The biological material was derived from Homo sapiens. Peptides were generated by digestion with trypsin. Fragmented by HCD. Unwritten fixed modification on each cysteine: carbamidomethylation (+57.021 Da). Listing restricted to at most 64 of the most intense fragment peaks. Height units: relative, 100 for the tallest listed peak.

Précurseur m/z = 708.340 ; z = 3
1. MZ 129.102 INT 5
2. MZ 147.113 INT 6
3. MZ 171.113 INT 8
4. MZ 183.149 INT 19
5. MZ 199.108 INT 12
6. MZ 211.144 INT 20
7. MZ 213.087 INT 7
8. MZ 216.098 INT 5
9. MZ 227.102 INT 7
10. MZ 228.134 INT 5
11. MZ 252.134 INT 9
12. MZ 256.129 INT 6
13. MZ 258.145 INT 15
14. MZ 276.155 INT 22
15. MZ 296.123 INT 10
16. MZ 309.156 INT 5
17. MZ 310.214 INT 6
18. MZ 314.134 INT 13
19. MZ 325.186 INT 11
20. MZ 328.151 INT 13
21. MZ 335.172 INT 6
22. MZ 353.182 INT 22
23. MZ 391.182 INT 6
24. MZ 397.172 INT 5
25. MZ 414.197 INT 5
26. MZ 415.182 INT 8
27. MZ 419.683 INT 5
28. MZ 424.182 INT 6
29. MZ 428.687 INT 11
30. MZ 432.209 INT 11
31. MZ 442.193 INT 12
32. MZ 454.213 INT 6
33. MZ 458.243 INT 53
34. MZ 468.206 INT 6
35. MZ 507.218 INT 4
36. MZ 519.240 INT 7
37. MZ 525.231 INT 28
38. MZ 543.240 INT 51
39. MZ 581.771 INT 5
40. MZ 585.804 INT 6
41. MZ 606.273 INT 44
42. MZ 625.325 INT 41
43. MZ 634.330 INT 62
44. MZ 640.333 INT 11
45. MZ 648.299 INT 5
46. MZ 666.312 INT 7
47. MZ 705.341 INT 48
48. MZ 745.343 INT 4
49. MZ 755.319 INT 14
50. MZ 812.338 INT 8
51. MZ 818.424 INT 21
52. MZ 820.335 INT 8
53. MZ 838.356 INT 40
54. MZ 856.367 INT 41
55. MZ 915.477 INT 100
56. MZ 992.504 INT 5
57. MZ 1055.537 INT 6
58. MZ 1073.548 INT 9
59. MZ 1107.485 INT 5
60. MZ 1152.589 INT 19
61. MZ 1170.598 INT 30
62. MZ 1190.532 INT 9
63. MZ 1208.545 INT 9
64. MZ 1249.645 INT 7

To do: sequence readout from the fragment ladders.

A neutral mass of 2121.998 Da follows from the precursor at m/z 708.340 with charge 3+.

y ladder, starting at 19.018 for water plus a proton, read from the C-terminus:
y1 147.113: +128.095 = K
y2 276.155: +129.042 = E
y3 391.182: +115.027 = D
y4 519.240: +128.058 = Q
y5 606.273: +87.033 = S
y6 705.341: +99.068 = V
y7 818.424: +113.083 = L/I
y8 915.477: +97.053 = P
y10 1073.548: +158.071 = a gap that fits A + S, or G + T (order open)
y11 1170.598: +97.050 = P
Gap from the last y ion to MH+: 952.41 = an unread stretch

The b ladder begins at 1.007 (a proton) and is read from the N-terminus:
b2 199.108: +198.101 = a gap that fits P + T (order open)
b3 328.151: +129.043 = E
b4 415.182: +87.031 = S
b5 543.240: +128.058 = Q
b7 755.319: +212.079 = a gap that fits D + P (order open)
b8 856.367: +101.048 = T
b? 1107.485: +251.118 = a gap that fits H + N (order open)
b? 1208.545: +101.060 = T

b 856.367 plus y 1170.598 differs from the neutral mass plus two protons by 97.05 = P
b 1107.485 plus y 1073.548 differs from the neutral mass plus two protons by 57.02 = G

Reading, N- to C-terminus: [198.101 Da]ESQ[212.079 Da]TPPGTPLVSQDEK (unresolved stretches are given as masses). L = Leu or Ile.

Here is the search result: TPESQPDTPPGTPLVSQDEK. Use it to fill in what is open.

198.101 = TP (calculated 198.100)
212.079 = PD (calculated 212.080)
Its calculated mass is 2122.007 Da, and the precursor gives 2121.998.

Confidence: highly likely, 90%
Peak labels: 129.10 [y1-H2O], 147.11 [y1], 171.11 [a2], 183.15 [int. PL-CO], 199.11 [b2], 211.14 [int. PL], 213.09 [int. PD], 216.10 [int. SQ], 227.10 [int. PE], 252.13 [int. PPG], 256.13 [int. PGT], 258.15 [y2-H2O], 276.16 [y2], 296.12 [int. PES-H2O], 310.21 [int. PLV], 314.13 [int. PES], 328.15 [b3], 353.18 [int. TPPG], 391.18 [y3], 397.17 [b4-H2O], 415.18 [b4], 442.19 [int. PESQ], 458.24 [y8^2+], 519.24 [y4], 525.23 [b5-H2O], 543.24 [b5], 585.80 [y11^2+], 606.27 [y5], 625.33 [y12-H2O^2+], 634.33 [y12^2+], 640.33 [int. PLVSQD], 705.34 [y6], 755.32 [b7], 818.42 [y7], 838.36 [b8-H2O], 856.37 [b8], 915.48 [y8], 1055.54 [y10-H2O], 1073.55 [y10], 1107.49 [b11], 1152.59 [y11-H2O], 1170.60 [y11], 1190.53 [b12-H2O], 1208.55 [b12], 1249.65 [y12-H2O]